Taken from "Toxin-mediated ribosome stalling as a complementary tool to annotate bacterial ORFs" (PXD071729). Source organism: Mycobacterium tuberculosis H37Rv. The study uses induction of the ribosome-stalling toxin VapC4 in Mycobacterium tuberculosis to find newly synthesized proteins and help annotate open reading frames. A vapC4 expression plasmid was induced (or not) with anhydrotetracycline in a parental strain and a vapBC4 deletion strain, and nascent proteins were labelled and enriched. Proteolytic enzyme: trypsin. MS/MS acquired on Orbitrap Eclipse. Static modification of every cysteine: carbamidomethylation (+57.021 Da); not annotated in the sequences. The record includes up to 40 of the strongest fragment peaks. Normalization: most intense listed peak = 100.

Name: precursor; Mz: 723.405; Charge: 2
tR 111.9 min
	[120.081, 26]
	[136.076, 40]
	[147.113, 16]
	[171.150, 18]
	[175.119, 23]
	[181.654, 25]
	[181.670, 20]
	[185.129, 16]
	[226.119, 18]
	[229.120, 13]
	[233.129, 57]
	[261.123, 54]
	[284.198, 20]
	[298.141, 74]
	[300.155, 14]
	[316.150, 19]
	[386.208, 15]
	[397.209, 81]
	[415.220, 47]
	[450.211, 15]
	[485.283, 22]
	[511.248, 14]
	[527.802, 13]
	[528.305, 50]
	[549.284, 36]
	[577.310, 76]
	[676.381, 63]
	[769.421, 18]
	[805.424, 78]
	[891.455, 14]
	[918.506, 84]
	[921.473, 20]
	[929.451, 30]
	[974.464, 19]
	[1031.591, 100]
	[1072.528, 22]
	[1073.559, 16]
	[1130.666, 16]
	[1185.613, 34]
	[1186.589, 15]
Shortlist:
  [Acetyl]-TATVLLEVPFSAR (confidence 99%)
Calculated monoisotopic mass: 1444.7926 Da
Intensity explained: 55%
Bond coverage: 7 of 12
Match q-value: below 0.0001
Source protein: Mycocyclosin synthase (cyp121, P9WPP7)
Protein's organism: Mycobacterium tuberculosis
Residues whose order the peaks leave open: T1-T3, P9-A12
Marked peaks:
* 175.119 = y1
* 577.310 = y5
* 676.381 = y6
* 805.424 = y7
* 918.506 = y8
* 1031.591 = y9
* 1130.666 = y10
* 316.150 = b3
* 415.220 = b4
* 528.305 = b5
* 298.141 = b3-H2O
* 397.209 = b4-H2O
* 229.120 = int EV
* 120.081 = immonium F